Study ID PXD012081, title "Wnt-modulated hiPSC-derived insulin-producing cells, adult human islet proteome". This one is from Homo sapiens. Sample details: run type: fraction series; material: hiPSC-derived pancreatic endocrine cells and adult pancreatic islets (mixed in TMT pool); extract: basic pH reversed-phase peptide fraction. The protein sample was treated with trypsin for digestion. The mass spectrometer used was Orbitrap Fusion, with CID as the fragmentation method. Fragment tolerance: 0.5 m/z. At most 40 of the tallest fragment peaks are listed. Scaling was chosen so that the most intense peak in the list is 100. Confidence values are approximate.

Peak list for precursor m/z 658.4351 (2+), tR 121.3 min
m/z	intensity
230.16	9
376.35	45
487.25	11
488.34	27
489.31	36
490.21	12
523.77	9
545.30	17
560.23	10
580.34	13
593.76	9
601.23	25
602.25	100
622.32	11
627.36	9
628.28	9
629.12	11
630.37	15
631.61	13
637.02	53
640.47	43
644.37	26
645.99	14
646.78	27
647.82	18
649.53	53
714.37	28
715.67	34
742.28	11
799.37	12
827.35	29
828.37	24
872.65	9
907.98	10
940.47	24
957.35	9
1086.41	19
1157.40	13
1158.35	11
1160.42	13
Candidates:
  [+229.1629]-EEILLIK[+229.1629] (prob. 0.75)
  [+229.1629]-EELLLLK[+229.1629] (prob. 0.20)
Mass alone cannot separate the I and L versions.
Measured neutral mass: 1314.856 Da
Peak assignments under the best match: 602.25 y3 | 649.53 precursor-H2O++ | 376.35 y1 | 489.31 y2 | 715.67 y4 | 827.35 b5 | 714.37 b4 | 488.34 b2 | 601.23 b3 | 940.47 b6 | 490.21 y2 iso1 | 957.35 y6